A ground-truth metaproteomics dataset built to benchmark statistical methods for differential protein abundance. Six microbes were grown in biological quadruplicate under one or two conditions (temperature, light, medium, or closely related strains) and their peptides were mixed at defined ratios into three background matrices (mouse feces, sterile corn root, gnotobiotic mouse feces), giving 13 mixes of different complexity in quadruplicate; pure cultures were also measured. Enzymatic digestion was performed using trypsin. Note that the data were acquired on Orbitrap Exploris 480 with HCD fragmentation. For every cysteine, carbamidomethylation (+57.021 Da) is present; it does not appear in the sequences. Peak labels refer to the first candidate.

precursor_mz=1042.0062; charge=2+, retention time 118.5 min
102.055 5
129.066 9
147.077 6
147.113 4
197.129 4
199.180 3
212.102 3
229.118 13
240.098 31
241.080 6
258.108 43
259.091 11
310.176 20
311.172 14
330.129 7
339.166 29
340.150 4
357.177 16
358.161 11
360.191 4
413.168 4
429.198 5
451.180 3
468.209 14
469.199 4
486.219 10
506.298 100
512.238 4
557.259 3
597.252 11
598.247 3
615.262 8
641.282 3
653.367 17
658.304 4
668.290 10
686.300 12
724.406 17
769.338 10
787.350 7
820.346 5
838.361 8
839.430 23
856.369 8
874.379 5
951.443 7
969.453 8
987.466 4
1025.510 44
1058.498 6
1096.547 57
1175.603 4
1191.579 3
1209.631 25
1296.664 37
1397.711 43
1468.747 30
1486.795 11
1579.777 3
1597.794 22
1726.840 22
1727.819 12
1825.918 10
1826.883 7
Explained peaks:
y1 +K: 147.113
y2 +Y: 310.176
y4 +PV: 506.298
y5 +F: 653.367
y6 +A: 724.406
y7 +D: 839.430
y8 +W: 1025.510
y9 +A: 1096.547
y10 +L: 1209.631
y11 +S: 1296.664
y12 +T: 1397.711
y13 +A: 1468.747
y14 +E: 1597.794
y15 +E: 1726.840
y16 +V: 1825.918
b2 +EQ: 258.108
b3 +V: 357.177
b4 +E: 486.219
b5 +E: 615.262
b6 +A: 686.300
b7 +T: 787.350
b8 +S: 874.379
b9 +L: 987.466
b10 +A: 1058.498
y14-H2O: 1579.777
b2-H2O: 240.098
b2-NH3: 241.080
b3-H2O: 339.166
b3-NH3: 340.150
b4-H2O: 468.209
b5-H2O: 597.252
b6-H2O: 668.290
b7-H2O: 769.338
b8-H2O: 856.369
b9-H2O: 969.453
a1: 102.055
a6: 658.304
int PV: 197.129
int VE: 229.118
int EE: 259.091
int EEA: 330.129
int VEE: 358.161
int PVY: 360.191
int VEEA: 429.198
Peptide call: EQVEEATSLAWDAFPVYK (0.99)
Mods: none
Molecular formula: C96H139N21O31
Bonds covered: 15 of 17
Observed mass: 2081.998 Da